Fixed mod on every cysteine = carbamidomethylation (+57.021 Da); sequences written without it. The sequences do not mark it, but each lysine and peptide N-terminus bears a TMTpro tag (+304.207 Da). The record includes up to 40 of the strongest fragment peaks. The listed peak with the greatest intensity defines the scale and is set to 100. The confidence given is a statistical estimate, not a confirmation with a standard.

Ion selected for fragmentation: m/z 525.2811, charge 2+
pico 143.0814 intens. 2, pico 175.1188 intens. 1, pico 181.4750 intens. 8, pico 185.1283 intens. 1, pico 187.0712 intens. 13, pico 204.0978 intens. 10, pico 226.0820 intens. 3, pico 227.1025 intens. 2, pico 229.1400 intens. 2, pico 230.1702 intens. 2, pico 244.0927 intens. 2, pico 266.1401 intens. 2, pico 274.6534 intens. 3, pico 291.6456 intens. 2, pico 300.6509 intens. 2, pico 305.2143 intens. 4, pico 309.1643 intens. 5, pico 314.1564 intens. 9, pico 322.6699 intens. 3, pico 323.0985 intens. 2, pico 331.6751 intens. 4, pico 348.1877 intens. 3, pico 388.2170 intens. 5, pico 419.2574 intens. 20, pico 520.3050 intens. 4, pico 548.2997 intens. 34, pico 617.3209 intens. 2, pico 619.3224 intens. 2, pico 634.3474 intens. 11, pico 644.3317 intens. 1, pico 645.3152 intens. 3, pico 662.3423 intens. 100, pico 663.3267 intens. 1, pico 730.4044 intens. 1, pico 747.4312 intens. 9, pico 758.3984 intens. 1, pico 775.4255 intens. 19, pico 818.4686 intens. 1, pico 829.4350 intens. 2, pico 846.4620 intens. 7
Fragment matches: 204.0978 -> y2 +AN, 388.2170 -> y4 +LA, 419.2574 -> b1 +N, 548.2997 -> b2 +E, 662.3423 -> b3 +N, 775.4255 -> b4 +L, 846.4620 -> b5 +A, 187.0712 -> y2-NH3, 644.3317 -> b3-H2O, 645.3152 -> b3-NH3, 758.3984 -> b4-NH3, 829.4350 -> b5-NH3, 520.3050 -> a2, 634.3474 -> a3, 747.4312 -> a4, 818.4686 -> a5, 143.0814 -> int. AA, 185.1283 -> int. LA, 226.0820 -> int. EN-H2O, 244.0927 -> int. EN, 305.2143 -> cleaved tag
Ranked matches:
- NENLAAN (confidence 0.95)
Elemental formula: C37[13C]7H73N11[15N]2O16
Theoretical neutral mass: 1048.5474 Da
Explained intensity: 82%
Bond coverage: 5 of 6
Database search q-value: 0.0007
Neutral mass: 1048.548 Da
Cleavage: one end was not made by the enzyme
Residues whose order the peaks leave open: A6-N7

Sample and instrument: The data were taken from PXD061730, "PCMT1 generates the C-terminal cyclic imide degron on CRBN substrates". Species in the dataset: Homo sapiens and Mus musculus. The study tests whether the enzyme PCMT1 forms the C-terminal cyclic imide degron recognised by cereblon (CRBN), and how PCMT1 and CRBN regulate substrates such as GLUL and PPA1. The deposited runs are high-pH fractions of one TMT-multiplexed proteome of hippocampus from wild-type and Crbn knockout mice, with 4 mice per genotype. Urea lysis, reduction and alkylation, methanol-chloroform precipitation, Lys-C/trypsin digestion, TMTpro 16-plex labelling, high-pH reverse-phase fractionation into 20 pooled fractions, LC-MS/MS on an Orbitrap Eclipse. Sample details: run type: fraction series; material: hippocampus; tmt channels: wild type and Crbn knockout mice (4 each); fraction: 4. Digestion was done with trypsin. The peptide ions were fragmented by HCD; the mass spectrometer was Orbitrap Eclipse.